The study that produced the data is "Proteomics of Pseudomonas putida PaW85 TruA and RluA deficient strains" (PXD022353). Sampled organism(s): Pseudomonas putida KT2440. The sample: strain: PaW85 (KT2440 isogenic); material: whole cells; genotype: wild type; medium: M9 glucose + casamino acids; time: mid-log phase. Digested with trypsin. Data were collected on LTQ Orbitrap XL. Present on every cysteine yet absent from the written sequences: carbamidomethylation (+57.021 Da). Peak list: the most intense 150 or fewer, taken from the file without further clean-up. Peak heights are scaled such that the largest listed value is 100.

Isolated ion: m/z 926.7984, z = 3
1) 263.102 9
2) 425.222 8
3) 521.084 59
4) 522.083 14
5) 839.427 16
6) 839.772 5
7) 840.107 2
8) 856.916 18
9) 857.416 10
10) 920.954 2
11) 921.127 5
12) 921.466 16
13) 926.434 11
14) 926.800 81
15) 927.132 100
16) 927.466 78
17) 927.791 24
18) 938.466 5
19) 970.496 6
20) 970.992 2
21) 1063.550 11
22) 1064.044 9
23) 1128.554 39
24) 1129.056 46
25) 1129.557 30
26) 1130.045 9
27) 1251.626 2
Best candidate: FDFDKSVVKPNSYGDIKNLADFMK, probability 0.90
Modified residues: none
Molecular formula: C127H192N30O38S
Bonds covered: 7 of 23
Protein: Outer membrane porin F (oprF, Q88L46)
Position in protein: 238-261
Organism: Pseudomonas putida
Peaks accounted for:
263.102: b(2)
425.222: y(3)
839.427: y(22)^3
856.916: y(15)^2
857.416: y(15)^2 isotope
920.954: y(16)^2
921.127: parent-NH3^3
921.466: parent-NH3^3 isotope
926.800: parent^3
927.132: parent^3 isotope
927.466: parent^3 2nd isotope
938.466: b(8)
970.496: y(17)^2
970.992: y(17)^2 isotope
1063.550: y(19)^2
1064.044: y(19)^2 isotope
1251.626: y(11)